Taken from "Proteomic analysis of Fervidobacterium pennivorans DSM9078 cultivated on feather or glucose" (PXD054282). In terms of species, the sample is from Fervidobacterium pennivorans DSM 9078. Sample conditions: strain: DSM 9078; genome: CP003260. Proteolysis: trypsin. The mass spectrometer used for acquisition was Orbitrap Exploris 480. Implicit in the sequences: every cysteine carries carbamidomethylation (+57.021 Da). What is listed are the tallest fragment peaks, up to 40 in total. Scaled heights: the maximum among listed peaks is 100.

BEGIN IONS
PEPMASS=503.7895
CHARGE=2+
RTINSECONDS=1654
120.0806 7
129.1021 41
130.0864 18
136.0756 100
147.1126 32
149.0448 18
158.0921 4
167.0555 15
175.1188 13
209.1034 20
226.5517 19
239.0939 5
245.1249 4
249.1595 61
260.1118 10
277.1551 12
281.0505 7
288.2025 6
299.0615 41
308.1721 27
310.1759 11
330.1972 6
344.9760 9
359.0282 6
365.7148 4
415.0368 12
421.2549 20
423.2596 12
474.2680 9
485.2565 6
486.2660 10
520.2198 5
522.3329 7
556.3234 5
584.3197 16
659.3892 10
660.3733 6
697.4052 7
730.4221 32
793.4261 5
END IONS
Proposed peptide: YIAHVIYK
Reliability: 99%
Also possible: n/a
Chemical formula: C50H75N11O11
Theoretical neutral mass: 1005.5648 Da
Precursor error: -0.3 ppm
Protein match: ABC-type dipeptide transport system, periplasmic component (Ferpe_0409, H9UAK6)
Location: 228-235
Measured neutral mass: 1005.564 Da
Stretches of unproven order: Y1-I2
Peak annotations:
mz,ion
147.1126,y1
310.1759,y2
423.2596,y3
522.3329,y4
659.3892,y5
330.1972,y5²⁺
730.4221,y6
365.7148,y6²⁺
277.1551,b2
485.2565,b4
584.3197,b5
697.4052,b6
129.1021,y1-H2O
130.0864,y1-NH3
249.1595,a2
556.3234,a5
209.1034,int(AH)
308.1721,int(AHV)
421.2549,int(IAHV)
136.0756,imm. Y